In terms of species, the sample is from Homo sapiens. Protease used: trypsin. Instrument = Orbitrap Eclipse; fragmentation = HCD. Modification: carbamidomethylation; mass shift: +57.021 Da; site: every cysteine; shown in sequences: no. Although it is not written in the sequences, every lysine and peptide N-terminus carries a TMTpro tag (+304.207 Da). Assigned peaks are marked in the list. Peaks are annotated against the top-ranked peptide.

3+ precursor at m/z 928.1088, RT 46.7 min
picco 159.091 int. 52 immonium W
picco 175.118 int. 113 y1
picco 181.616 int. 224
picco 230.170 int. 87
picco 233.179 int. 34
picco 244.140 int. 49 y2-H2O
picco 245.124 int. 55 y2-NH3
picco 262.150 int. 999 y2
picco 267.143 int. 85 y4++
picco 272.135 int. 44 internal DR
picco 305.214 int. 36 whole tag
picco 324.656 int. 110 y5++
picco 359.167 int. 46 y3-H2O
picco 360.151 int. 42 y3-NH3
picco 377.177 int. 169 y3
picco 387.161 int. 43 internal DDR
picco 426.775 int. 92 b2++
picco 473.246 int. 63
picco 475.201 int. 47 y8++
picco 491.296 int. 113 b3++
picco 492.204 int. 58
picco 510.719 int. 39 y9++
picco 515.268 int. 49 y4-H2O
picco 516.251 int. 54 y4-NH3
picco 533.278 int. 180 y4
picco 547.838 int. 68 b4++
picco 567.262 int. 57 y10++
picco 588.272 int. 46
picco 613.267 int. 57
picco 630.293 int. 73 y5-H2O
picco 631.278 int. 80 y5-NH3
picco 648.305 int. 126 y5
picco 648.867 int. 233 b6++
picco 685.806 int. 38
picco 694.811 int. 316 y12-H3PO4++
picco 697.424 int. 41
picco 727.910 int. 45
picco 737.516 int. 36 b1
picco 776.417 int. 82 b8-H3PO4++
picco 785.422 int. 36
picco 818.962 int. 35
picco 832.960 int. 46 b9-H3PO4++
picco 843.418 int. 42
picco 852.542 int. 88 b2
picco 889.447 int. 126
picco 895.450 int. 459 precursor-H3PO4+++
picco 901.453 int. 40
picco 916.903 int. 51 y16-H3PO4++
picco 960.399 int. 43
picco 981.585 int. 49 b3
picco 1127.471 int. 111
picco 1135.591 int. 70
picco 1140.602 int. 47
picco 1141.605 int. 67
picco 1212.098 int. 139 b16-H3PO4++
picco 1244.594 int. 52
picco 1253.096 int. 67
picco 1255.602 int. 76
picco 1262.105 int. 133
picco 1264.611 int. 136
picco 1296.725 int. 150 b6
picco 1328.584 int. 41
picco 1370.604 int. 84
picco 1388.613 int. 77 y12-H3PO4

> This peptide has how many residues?
The peptide has 18 residues.

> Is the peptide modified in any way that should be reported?
Modified: yes (phosphorylation on S8).

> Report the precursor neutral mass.
Applying (m/z − 1.00728) × 3 yields 2781.305 Da.

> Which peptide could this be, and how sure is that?
KDELSDWS[Phospho]LAGEDDRDSR
Match confidence: 99%
Could also be: none

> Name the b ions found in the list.
b1, b2, b3, b4 and b6.

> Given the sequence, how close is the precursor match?
The theoretical value, m/z 928.1107, yields a relative error of -2.1 ppm.